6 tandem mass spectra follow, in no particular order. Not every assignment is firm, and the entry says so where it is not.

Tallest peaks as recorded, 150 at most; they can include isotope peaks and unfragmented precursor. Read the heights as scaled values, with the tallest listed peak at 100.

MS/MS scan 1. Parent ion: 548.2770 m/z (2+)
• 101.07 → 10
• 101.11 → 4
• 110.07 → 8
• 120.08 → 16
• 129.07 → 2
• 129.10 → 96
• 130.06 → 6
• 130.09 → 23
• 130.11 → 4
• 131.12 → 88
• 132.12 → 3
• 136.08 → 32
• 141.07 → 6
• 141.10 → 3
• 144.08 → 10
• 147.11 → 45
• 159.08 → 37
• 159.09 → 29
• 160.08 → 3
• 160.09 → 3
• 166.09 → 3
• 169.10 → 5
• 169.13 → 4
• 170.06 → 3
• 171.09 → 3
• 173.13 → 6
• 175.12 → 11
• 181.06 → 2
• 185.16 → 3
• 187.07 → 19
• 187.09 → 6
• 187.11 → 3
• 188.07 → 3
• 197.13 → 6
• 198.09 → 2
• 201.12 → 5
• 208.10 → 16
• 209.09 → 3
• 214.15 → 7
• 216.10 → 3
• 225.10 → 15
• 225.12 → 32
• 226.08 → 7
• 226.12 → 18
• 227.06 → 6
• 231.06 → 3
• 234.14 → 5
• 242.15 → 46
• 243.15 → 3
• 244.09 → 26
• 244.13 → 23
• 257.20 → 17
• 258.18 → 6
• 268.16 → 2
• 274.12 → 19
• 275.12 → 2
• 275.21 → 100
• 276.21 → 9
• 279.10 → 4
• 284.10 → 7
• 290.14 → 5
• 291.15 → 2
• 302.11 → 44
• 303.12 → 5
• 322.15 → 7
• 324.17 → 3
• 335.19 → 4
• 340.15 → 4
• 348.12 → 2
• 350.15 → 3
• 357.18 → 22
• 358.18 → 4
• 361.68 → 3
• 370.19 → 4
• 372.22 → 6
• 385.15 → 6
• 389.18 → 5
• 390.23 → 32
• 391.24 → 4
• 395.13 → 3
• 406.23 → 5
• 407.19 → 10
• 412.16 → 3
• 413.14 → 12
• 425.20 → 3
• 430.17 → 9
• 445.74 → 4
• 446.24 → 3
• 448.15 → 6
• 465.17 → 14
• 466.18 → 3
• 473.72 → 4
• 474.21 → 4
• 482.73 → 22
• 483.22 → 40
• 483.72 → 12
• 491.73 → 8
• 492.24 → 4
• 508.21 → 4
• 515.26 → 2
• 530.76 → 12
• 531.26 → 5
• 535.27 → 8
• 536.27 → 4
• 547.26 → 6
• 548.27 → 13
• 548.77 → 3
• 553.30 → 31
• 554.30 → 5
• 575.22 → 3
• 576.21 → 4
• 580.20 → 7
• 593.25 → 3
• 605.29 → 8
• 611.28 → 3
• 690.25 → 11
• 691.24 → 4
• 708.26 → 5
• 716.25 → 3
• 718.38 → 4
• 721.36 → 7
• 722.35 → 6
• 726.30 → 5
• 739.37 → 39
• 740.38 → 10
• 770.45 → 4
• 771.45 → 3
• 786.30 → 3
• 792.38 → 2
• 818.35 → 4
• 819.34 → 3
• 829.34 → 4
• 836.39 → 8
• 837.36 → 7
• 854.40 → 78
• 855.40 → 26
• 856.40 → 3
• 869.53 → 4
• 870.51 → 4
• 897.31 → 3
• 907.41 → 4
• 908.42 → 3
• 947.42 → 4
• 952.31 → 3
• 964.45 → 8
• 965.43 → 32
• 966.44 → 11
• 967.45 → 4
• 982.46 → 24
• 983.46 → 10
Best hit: no reliable match

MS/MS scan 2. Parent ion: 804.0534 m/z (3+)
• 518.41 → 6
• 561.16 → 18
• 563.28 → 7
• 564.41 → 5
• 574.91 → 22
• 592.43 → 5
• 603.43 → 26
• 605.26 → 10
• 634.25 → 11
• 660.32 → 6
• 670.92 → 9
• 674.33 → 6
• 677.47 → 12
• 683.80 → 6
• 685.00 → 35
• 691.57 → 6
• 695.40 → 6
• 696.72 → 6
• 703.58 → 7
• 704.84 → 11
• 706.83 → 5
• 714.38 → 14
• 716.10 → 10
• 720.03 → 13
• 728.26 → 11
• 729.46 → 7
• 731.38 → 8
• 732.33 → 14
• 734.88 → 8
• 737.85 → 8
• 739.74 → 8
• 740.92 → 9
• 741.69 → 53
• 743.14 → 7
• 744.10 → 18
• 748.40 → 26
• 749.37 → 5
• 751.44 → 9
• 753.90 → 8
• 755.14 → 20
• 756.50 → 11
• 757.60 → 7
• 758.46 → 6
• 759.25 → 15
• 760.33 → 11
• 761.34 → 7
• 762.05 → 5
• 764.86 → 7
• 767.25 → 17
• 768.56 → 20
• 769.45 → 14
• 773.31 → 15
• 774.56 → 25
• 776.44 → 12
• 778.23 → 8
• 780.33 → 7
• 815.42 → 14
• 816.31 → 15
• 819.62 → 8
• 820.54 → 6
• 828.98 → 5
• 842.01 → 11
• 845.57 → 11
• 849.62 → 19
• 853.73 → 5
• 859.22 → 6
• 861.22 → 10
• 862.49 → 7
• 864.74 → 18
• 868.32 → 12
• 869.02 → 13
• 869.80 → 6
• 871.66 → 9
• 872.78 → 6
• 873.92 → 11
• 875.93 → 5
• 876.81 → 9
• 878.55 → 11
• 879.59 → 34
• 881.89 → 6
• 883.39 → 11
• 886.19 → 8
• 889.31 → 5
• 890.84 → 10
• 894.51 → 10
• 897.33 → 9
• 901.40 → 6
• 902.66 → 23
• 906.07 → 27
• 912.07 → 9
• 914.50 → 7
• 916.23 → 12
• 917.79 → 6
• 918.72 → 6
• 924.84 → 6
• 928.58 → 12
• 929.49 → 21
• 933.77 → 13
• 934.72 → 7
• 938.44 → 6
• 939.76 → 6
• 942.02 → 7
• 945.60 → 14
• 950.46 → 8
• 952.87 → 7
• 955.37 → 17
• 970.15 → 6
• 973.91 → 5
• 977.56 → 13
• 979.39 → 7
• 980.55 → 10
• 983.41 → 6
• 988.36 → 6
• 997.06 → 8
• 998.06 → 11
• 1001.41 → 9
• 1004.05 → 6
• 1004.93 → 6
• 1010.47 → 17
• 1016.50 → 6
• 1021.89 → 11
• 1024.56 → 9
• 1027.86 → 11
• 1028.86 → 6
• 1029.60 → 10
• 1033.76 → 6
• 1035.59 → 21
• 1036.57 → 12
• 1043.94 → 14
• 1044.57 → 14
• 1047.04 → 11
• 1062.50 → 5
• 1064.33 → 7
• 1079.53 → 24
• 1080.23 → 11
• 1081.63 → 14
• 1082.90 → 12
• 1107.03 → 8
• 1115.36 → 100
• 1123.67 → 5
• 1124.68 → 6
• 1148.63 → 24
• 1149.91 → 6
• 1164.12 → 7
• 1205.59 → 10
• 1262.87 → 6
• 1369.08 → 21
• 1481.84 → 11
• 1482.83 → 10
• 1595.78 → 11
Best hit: IHRLEWSLK(ac)FENLT(ph)EDEK at M+1
P(correct): 85%
Alternatives: IHRLEWSLKFENLT(ph)EDEK(ac) at M+1, probability 5%
PTMs: acetylation on K9 and phosphorylation on T14
Calculated mass: 2408.1413 Da
Backbone bonds with an ion: 6 of 17
Interpreted peaks (top candidate):
mz,ion
741.69,b11²⁺
1148.63,y17²⁺
1035.59,b8
945.60,y14²⁺ or b14²⁺
1036.57,b8 13C
1595.78,b12
1481.84,b11
1080.23,y16²⁺
1482.83,b11 13C
1205.59,b9
695.40,y11-H3PO4²⁺

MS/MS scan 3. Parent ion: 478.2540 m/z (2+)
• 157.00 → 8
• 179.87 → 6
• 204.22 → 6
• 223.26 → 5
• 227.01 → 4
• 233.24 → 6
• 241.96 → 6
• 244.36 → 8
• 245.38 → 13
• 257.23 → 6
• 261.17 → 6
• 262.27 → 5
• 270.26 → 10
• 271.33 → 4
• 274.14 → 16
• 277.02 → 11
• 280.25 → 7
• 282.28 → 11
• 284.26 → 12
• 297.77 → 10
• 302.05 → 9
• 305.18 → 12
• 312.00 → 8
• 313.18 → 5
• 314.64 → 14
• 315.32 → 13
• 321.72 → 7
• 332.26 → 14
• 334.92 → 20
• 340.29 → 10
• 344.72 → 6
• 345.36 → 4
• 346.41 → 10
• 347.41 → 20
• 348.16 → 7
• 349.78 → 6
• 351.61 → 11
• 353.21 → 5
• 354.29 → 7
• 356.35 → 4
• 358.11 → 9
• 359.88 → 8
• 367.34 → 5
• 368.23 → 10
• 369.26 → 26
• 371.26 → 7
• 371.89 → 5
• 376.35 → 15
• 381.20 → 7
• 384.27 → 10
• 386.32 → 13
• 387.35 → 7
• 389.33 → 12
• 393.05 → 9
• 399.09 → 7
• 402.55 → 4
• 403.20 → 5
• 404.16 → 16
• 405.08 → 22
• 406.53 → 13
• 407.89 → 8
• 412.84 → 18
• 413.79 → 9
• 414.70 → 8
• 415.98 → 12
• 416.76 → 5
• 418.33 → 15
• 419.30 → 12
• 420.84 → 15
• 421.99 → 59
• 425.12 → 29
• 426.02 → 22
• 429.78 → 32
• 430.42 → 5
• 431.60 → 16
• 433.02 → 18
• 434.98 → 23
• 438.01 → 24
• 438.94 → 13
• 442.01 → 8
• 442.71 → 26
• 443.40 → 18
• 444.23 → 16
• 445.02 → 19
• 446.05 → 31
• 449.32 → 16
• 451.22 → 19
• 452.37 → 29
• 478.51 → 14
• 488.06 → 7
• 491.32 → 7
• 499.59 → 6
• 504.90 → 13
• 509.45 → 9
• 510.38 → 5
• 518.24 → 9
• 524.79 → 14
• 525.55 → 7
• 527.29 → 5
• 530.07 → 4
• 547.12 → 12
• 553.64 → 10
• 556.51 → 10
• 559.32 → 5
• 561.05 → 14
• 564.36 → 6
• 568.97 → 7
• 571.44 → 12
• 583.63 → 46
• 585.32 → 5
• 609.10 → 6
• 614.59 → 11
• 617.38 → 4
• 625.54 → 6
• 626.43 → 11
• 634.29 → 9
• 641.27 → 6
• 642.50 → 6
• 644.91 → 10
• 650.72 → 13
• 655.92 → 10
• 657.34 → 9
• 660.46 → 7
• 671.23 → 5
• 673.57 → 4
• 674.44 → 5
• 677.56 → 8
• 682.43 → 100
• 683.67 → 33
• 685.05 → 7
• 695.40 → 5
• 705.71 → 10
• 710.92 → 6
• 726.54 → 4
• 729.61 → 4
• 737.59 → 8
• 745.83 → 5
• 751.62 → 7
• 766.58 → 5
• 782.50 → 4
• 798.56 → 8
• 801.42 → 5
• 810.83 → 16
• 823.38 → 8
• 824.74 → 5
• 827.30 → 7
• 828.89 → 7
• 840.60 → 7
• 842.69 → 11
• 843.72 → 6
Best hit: LC(cam)VAVHSK(ac)
P(correct): 99%
PTMs: carbamidomethylation on C2 and acetylation on K8
Calculated mass: 954.4957 Da
Error: -2.3 ppm
Backbone bonds with an ion: 3 of 7
Interpreted peaks:
mz,ion
682.43,y6
421.99,y7²⁺
583.63,y5
274.14,b2

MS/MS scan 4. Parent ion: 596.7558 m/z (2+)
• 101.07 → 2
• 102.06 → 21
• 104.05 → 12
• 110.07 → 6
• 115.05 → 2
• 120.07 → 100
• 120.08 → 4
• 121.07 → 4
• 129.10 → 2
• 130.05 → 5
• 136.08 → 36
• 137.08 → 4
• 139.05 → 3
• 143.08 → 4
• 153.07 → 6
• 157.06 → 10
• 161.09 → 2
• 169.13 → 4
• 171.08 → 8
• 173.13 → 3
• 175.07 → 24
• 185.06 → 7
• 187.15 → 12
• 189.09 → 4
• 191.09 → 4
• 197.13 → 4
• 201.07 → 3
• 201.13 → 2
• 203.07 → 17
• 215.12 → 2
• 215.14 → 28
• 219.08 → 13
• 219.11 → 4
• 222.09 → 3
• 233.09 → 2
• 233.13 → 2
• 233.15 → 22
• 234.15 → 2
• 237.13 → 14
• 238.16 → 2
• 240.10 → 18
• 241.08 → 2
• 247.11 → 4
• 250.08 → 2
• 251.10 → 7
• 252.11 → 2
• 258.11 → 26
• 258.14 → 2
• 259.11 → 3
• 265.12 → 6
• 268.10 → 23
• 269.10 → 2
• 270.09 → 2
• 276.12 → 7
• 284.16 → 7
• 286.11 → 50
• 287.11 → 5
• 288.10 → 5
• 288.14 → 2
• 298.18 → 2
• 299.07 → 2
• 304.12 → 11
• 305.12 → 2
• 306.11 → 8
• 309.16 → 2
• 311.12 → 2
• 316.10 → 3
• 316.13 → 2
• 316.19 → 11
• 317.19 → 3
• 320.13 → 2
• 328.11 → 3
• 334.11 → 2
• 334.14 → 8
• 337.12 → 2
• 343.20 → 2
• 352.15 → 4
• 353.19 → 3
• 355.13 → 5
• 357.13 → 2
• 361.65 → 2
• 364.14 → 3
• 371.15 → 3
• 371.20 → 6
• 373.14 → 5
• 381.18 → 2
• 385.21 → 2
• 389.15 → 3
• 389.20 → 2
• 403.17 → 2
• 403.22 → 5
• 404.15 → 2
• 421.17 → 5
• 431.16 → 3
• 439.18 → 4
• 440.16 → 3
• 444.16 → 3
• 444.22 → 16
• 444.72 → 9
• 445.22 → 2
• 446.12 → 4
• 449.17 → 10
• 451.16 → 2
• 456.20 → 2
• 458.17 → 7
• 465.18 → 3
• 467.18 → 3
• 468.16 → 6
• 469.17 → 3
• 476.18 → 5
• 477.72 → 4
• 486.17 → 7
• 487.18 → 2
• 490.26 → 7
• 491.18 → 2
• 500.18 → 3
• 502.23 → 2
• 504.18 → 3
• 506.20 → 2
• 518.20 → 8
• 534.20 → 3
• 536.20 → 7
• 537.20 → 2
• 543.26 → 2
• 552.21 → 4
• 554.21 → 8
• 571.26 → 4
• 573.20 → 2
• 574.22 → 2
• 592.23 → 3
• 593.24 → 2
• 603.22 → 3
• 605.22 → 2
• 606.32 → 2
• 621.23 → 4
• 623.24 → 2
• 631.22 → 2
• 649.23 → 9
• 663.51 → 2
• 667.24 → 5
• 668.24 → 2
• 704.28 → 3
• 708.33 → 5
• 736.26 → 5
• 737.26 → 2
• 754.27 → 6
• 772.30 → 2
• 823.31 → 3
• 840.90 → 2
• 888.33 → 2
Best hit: no reliable match

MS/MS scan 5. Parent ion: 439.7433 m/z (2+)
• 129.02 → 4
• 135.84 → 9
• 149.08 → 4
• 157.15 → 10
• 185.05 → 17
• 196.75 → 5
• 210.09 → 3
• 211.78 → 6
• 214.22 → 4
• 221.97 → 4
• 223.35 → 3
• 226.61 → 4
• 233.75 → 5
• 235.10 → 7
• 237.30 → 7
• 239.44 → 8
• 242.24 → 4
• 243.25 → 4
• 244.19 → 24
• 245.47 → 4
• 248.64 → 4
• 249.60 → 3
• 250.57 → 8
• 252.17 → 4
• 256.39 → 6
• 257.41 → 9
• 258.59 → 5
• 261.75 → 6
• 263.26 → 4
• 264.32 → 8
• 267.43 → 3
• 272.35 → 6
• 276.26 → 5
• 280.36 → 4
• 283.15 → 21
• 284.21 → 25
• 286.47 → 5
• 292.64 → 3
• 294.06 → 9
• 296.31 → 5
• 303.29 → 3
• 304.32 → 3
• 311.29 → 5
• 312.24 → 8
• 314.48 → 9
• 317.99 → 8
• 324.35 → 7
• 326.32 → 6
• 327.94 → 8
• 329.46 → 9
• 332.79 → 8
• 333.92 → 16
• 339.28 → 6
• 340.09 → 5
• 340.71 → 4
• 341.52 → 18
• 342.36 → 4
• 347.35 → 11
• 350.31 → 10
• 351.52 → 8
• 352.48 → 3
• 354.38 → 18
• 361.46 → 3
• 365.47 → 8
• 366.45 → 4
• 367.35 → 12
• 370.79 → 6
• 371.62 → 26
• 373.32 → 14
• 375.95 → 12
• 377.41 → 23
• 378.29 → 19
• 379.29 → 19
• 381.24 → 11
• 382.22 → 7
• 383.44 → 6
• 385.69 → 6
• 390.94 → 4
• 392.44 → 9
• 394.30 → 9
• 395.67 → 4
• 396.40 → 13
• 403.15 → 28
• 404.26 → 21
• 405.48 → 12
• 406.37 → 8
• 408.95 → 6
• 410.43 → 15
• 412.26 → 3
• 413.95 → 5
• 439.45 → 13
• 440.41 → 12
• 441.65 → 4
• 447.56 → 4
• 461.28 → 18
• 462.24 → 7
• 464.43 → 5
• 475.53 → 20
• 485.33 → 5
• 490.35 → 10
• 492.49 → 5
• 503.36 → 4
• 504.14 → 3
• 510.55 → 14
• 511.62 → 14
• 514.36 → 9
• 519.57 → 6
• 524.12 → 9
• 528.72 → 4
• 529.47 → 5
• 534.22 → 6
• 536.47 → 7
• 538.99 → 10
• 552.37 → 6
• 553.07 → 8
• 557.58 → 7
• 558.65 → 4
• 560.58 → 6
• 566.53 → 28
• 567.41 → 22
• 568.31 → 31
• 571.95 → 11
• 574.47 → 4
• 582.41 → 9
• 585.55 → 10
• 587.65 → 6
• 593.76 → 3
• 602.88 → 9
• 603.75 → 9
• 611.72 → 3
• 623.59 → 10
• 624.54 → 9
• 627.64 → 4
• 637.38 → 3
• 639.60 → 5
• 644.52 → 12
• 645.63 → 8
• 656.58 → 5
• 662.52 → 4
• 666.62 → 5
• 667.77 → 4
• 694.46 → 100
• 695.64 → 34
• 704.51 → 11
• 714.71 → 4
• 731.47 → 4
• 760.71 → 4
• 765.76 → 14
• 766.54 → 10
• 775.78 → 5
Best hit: LAK(ac)KIPS(ph)
P(correct): 35%
Alternatives: (ac)-LAKKIPS(ph), probability 30%; LAKK(ac)IPS(ph), probability 30%
Interpreted peaks (top candidate):
mz,ion
694.46,y5
695.64,y5 13C
283.15,y2
185.05,b2 or y2-H3PO4
396.40,y3
157.15,a2

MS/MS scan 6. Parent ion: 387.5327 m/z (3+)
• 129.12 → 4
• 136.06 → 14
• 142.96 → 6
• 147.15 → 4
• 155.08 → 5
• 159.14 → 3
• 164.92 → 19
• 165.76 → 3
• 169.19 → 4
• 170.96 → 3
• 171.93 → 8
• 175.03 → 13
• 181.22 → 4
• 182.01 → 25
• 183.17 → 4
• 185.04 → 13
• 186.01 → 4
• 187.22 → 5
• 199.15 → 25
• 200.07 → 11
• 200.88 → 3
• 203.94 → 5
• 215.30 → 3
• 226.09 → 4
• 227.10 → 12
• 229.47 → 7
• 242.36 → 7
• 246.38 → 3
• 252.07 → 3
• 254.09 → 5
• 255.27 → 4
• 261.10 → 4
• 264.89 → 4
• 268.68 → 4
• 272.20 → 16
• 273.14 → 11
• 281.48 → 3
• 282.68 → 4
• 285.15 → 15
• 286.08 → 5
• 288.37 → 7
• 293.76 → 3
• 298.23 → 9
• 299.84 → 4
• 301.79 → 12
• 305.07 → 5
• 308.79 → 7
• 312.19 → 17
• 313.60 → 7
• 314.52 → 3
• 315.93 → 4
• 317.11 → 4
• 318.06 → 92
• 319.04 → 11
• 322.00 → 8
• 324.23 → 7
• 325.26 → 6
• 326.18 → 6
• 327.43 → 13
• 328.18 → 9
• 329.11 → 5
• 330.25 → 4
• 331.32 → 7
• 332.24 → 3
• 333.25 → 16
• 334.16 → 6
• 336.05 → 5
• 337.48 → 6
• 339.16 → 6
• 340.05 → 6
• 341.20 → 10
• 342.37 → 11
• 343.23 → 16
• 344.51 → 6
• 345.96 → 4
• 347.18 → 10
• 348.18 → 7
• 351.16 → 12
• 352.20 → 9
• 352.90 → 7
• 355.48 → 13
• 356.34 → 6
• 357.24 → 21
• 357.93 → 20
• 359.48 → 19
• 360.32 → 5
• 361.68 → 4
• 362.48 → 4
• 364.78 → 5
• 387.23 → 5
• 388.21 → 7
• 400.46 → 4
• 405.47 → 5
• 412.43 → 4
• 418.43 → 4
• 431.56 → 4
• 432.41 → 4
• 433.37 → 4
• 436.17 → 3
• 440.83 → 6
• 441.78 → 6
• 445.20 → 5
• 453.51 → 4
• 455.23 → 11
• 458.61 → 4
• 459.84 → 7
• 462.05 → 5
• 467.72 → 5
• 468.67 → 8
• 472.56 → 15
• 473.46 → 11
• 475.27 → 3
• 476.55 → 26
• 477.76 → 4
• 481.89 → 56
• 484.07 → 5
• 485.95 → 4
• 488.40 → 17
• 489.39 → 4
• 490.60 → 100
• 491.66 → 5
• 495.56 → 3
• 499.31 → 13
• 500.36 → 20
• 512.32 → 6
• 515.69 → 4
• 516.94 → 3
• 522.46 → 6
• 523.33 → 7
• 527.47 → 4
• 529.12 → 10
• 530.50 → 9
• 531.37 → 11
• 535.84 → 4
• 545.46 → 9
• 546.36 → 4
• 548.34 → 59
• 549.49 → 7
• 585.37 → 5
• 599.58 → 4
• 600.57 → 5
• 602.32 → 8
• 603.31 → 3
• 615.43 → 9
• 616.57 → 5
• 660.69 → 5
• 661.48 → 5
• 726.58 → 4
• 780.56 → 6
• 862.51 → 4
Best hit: DRVEK(ac)MSPR at M+1
P(correct): 99%
PTMs: acetylation on K5
Calculated mass: 1158.5815 Da
Backbone bonds with an ion: 4 of 8
Interpreted peaks:
mz,ion
490.60,y4
500.36,b4
359.48,y3
343.23,a3 or y8-H2O³⁺
272.20,y2 or b2
175.03,y1
341.20,y3-H2O
491.66,y4 13C
360.32,y3 13C

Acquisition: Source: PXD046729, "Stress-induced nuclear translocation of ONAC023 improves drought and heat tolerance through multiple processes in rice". The sample derives from Oryza sativa. The instrument used was LTQ Orbitrap Velos. Fragments were measured at unit resolution, so match them within 0.5 m/z.